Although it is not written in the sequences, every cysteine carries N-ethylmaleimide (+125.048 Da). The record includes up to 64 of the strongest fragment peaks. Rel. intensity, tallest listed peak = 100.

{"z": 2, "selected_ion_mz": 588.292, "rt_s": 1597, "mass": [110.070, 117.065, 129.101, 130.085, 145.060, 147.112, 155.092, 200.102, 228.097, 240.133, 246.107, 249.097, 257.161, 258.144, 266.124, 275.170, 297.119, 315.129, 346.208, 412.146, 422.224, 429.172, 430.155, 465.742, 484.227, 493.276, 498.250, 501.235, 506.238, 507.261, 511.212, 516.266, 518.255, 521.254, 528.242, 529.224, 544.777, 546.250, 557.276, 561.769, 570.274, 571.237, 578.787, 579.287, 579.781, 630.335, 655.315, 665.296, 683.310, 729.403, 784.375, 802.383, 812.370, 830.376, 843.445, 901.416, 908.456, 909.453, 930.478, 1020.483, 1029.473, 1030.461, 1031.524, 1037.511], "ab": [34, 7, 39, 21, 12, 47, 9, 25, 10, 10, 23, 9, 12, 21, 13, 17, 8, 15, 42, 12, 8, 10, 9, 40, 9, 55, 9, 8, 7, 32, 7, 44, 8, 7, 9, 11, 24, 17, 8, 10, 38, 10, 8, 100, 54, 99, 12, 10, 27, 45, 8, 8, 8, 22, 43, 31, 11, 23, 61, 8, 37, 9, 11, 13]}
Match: SGTSNVHFAQK
Estimated confidence: 0.99
Modified residues: none
Elemental formula: C50H78N16O17
Calculated mass: 1174.5731 Da
Explained intensity: 83%
Bonds covered: 10 of 10
Precursor neutral mass: 1174.569 Da
Specificity: one end was not made by the enzyme
Order not fixed by the main ion series: none
Ion assignments:
precursor-H2O++: 579.29
y(5): 630.34
y(8): 930.48
y(4): 493.28
precursor-NH3++: 579.78
y(1): 147.11
y(6): 729.40
y(9)++: 516.27
y(7): 843.45
y(3): 346.21
y(8)++: 465.74
y(1)-H2O: 129.10
b(10): 1029.47
imm H: 110.07
y(9)-H2O++: 507.26
b(9): 901.42
b(7): 683.31
AQ internal: 200.10
y(10)++: 544.78
b(3): 246.11
b(8): 830.38
y(1)-NH3: 130.09
y(2)-NH3: 258.14
y(2): 275.17
b(6): 546.25
b(4)-H2O: 315.13
y(2)-H2O: 257.16
b(2): 145.06
a(7): 655.32
b(6)-NH3: 529.22
y(9): 1031.52
b(3)-H2O: 228.10
b(5)-H2O: 429.17
b(7)-H2O: 665.30
HFAQ internal: 484.23
b(5)-NH3: 430.16
b(6)-H2O: 528.24
y(7)++: 422.22
a(8): 802.38
a(6): 518.26
b(8)-H2O: 812.37
a(2): 117.07
b(10)-H2O++: 506.24

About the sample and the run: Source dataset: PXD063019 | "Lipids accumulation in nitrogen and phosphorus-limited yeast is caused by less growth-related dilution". Species listed for the study: Yarrowia lipolytica and Rhodotorula toruloides. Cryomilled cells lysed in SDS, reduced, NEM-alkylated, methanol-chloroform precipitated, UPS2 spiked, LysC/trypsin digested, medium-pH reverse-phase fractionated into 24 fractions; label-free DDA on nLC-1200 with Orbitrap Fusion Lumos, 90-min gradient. Conditions of this sample: strain: IFO0880; material: cells; method: label-free data-dependent acquisition, Orbitrap Fusion Lumos. Digested with trypsin. Dissociation method: HCD.